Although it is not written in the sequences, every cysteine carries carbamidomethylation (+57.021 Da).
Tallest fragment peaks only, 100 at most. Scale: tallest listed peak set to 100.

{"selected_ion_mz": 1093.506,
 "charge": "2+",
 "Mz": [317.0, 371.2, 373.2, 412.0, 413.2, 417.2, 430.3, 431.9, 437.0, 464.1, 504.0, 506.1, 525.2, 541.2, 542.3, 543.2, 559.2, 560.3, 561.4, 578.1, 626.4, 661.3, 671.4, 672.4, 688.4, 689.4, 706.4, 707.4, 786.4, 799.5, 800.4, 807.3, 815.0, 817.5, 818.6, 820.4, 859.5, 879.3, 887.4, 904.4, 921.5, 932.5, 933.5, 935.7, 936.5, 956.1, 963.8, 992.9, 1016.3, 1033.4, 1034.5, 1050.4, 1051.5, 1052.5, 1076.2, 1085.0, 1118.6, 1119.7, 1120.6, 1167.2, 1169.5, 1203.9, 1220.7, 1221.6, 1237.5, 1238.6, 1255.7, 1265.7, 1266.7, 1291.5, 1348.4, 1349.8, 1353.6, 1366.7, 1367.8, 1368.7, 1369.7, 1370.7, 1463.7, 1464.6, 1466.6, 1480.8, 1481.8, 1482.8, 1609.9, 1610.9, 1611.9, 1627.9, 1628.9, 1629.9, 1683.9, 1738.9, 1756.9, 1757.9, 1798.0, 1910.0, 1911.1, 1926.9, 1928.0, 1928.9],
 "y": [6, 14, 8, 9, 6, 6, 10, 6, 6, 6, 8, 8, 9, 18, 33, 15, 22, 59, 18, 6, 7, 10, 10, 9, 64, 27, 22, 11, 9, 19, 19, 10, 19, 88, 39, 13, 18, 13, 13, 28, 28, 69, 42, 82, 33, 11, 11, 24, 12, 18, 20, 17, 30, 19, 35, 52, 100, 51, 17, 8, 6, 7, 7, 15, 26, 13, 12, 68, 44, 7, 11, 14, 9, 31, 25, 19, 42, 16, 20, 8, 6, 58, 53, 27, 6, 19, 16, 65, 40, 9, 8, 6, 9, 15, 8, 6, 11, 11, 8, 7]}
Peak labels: y5 560.3, y6 +K 688.4, y7 +E 817.5, y8 +D 932.5, y9 +W 1118.6, y10 +F 1265.7, y11 +T 1366.7, y12 +N 1480.8, y13 +F 1627.9, y14 +E 1756.9, y14^2 879.3, y15^2 +L 935.7, b3 +NSD 317.0, b4 +L 430.3, b5 +E 559.2, b6 +F 706.4, b7 +N 820.4, b8 +T 921.5, b11 +FWD 1369.7, b14 +EKG 1683.9, b16 +NE 1926.9, y3-18 371.2, y6-17 671.4, y7-18 799.5, y12-17 1463.7, y13-18 1609.9, y14-18 1738.9, b5-17 542.3, b8-17 904.4, b9-17 1051.5, b10-17 1237.5, b16-17 1910.0, b5-17+i 543.2, y5+i 561.4, b6+i 707.4, y7+i 818.6, y8+i 933.5, b9-17+i 1052.5, y9+i 1119.7, b10-17+i 1238.6, y10+i 1266.7, y11+i 1367.8, b11+i 1370.7, y12-17+i 1464.6, y12+i 1481.8, y13+i 1628.9, b16+i 1928.0
Top candidate: NSDLEFNTFWDEKGNEIK
Reliability: very high, 99%
Mods: none | Theoretical neutral mass: 2184.9964 Da | Bonds covered: 13 of 17 | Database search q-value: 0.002 | Organism: Saccharomyces cerevisiae | Observed mass: 2184.997 Da | Order not fixed by the main ion series: N1-D3, N15-E16, I17-K18

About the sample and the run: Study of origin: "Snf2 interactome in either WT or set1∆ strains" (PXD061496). Origin (species): Saccharomyces cerevisiae. The proteins were cleaved with trypsin. Data were collected on Orbitrap Fusion. Fragments were measured at unit resolution, so match them within 0.5 m/z.